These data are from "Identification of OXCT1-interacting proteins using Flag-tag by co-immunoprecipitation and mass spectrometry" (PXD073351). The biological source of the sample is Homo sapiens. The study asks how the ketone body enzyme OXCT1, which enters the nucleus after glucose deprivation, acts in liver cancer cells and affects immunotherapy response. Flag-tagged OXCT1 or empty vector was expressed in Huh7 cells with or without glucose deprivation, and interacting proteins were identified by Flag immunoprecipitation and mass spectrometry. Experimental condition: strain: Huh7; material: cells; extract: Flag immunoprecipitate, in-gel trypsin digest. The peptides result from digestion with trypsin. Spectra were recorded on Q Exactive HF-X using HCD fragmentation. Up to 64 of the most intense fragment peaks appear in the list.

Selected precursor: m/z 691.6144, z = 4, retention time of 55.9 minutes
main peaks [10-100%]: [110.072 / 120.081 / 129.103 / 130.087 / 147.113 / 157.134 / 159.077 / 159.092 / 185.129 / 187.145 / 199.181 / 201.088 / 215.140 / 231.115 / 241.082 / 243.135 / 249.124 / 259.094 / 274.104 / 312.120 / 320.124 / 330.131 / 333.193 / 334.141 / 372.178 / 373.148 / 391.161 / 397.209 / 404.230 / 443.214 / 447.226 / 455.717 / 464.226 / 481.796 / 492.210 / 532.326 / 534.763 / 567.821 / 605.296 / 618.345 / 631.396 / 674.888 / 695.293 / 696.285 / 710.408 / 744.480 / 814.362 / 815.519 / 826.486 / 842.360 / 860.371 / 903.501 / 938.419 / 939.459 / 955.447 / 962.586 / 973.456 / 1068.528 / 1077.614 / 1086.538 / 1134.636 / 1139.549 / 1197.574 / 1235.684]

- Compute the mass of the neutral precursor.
  It is 2762.428 Da, since (m/z − 1.00728) × 4 gives that value.

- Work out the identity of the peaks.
  m/z 110.072: imm. H
m/z 120.081: imm. F
m/z 129.103: y1-H2O
m/z 130.087: y1-NH3
m/z 147.113: y1
m/z 157.134: internal AI-CO
m/z 159.077: internal TG
m/z 159.092: imm. W
m/z 185.129: internal AI
m/z 187.145: internal IT-CO
m/z 201.088: internal EA
m/z 215.140: internal IT
m/z 241.082: internal EE-H2O
m/z 243.135: internal LE
m/z 249.124: a2
m/z 259.094: internal EE
m/z 274.104: internal TGD
m/z 312.120: internal EEA-H2O
m/z 320.124: internal GDF
m/z 330.131: internal EEA
m/z 333.193: y2
m/z 334.141: internal DFA
m/z 372.178: internal LEE
m/z 391.161: b3
m/z 404.230: y3
m/z 443.214: internal LEEA
m/z 447.226: internal DFAL
m/z 481.796: y8^2+
m/z 532.326: y4
m/z 567.821: y10^2+
m/z 618.345: y11^2+
m/z 631.396: y5
m/z 674.888: y12^2+
m/z 695.293: b6-H2O
m/z 710.408: y13^2+
m/z 744.480: y6
m/z 815.519: y7
m/z 842.360: b7-H2O
m/z 860.371: b7
m/z 955.447: b8-H2O
m/z 962.586: y8
m/z 973.456: b8
m/z 1068.528: b9-H2O
m/z 1077.614: y9
m/z 1086.538: b9
m/z 1134.636: y10
m/z 1197.574: b10-H2O
m/z 1235.684: y11

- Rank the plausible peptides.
  EFNGQHFILEEAITGDFALVKAWK
Match confidence: 99%

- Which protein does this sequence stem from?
  Succinyl-CoA:3-ketoacid coenzyme A transferase 1, mitochondrial (OXCT1, P55809), residues 191 to 214.